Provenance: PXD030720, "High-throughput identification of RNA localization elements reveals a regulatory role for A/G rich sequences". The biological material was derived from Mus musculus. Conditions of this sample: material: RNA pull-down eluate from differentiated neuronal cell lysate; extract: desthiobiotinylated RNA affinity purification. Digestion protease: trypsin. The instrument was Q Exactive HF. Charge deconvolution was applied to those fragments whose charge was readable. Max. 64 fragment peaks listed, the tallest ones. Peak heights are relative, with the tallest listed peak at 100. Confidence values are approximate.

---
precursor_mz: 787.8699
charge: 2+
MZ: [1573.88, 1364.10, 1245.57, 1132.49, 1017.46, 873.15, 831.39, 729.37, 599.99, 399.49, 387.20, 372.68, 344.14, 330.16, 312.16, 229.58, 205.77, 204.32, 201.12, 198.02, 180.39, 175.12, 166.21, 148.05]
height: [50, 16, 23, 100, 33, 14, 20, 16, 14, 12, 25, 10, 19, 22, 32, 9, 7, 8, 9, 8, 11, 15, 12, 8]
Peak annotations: 175.12 -> y1 | 387.20 -> y3 | 831.39 -> y7 | 1017.46 -> y8 | 1132.49 -> y9 | 1245.57 -> y10 | 330.16 -> b3 | 312.16 -> b3-H2O | 201.12 -> internal SL
Candidates: {"DTILDWEDSLPDR": "high, 99%"}
Theoretical neutral mass: 1573.7260 Da
Precursor mass error: -0.5 ppm
Share of listed intensity explained: 57%
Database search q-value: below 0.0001